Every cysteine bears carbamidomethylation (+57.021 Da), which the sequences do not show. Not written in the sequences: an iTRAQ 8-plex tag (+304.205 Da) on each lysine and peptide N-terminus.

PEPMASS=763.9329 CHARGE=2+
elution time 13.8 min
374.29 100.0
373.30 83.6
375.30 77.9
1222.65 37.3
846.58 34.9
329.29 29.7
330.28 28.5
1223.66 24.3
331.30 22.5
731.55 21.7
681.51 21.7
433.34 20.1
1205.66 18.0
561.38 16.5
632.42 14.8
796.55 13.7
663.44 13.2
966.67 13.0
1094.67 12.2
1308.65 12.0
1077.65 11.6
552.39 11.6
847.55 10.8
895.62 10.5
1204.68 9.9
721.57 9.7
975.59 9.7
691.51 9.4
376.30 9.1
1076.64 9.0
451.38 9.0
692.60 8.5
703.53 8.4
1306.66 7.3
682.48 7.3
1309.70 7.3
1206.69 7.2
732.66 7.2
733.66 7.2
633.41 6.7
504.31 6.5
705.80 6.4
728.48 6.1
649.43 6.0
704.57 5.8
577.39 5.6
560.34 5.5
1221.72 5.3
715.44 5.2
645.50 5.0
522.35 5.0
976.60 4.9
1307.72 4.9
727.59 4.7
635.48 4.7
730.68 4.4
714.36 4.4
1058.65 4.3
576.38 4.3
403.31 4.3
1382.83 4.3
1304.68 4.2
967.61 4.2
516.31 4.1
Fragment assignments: 451.38 = y1 +K; 552.39 = y2 +T; 681.51 = y3 +E; 796.55 = y4 +D; 895.62 = y5 +V; 966.67 = y6 +A; 1094.67 = y7 +Q; 433.34 = b1 +Q; 561.38 = b2 +Q; 632.42 = b3 +A; 731.55 = b4 +V; 846.58 = b5 +D; 975.59 = b6 +E; 1076.64 = b7 +T; 663.44 = y3-18; 1077.65 = y7-17; 1058.65 = b7-18; 703.53 = a4; 633.41 = b3 isotope; 682.48 = y3 isotope; 732.66 = b4 isotope; 847.55 = b5 isotope; 967.61 = y6 isotope; 976.60 = b6 isotope
Ranked matches:
1. QQAVDETK 0.99
Mods: only the fixed ones
Error: -3.2 ppm
Share of listed intensity explained: 33%
Backbone bonds with an ion: 7 of 7
Neutral mass: 1525.851 Da

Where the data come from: Organism(s): Rattus rattus. Proteins digested, iTRAQ 8-plex labelled, pooled, fractionated by liquid chromatography (fractions each run separately), analysed by LC-MS/MS on LTQ Orbitrap Velos. Recorded for this sample: material: INS-1E insulinoma cells; strain: INS-1E. The digesting enzyme was trypsin. The mass spectrometer used was LTQ Orbitrap Velos, with CID as the fragmentation method. Expect fragment mass errors of up to 0.5 m/z.